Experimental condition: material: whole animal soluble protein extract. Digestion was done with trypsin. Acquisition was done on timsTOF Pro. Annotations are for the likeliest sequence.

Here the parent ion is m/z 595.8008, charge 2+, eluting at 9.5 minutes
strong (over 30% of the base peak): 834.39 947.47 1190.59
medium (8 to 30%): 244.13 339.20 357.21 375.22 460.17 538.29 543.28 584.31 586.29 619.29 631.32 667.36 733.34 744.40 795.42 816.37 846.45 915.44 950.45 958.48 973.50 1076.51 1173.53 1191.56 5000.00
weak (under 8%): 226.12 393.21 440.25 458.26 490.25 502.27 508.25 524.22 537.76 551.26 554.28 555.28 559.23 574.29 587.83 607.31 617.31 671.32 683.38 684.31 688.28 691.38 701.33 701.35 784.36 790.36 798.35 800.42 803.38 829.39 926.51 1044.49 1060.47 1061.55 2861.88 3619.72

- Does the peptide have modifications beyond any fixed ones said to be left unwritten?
  None.

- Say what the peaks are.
  375.22 -> y_3 +VEK; 490.25 -> y_4 +D; 619.29 -> y_5 +E; 733.34 -> y_6 +N; 834.39 -> y_7 +T; 947.47 -> y_8 +I; 244.13 -> b_2 +DK; 357.21 -> b_3 +I; 458.26 -> b_4 +T; 701.35 -> b_6 +NE; 816.37 -> b_7 +D; 915.44 -> b_8 +V; 1044.49 -> b_9 +E; 226.12 -> b_2-18; 339.20 -> b_3-18; 440.25 -> b_4-18; 1190.59 -> parent; 460.17 -> TNED internal

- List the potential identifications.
  DKITNEDVEK
How sure: very strong